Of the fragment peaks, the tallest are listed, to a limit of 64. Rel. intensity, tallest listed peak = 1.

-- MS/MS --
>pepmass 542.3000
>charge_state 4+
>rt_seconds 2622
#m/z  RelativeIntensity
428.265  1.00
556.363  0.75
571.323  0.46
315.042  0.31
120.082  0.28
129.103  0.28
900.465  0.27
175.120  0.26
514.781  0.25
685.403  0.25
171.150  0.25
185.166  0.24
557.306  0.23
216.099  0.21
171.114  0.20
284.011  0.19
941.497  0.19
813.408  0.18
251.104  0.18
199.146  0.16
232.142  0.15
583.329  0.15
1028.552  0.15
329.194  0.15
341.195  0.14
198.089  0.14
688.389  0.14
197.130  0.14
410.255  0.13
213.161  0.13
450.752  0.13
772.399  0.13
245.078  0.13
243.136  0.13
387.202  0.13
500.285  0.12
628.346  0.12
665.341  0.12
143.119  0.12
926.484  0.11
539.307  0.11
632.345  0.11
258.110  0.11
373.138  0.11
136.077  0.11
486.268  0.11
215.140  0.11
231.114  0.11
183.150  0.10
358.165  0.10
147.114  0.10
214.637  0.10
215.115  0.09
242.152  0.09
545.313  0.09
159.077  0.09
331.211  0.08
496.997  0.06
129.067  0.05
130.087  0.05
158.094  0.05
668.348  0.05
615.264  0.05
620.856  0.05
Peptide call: KVVIEDEQLVLGASQEPVGR (90%)
PTMs: none
Chemical formula: C94H160N26O32
Theoretical neutral mass: 2165.1692 Da
Mass error: +0.8 ppm
Protein match: Twinfilin-2 (TWF2, Q6IBS0)
Protein positions: 29-48
Organism: Homo sapiens
Stretches of unproven order: K1-Q8, L9-L11, G12-A13, S14-Q15
Ions assigned:
428.265	y4+
900.465	y9+
175.120	y1+
557.306	y5+
216.099	int(GAS)
941.497	b8+
232.142	y2+
198.089	int(GAS-H2O)
410.255	y4-H2O+
772.399	y7+
373.138	int(DEQ)
358.165	int(IED)
214.637	y4++
215.115	y2-NH3+
242.152	int(LGA)
331.211	y3+
158.094	y1-NH3+

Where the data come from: Sampled organism(s): Homo sapiens. Fragmentation was carried out by HCD.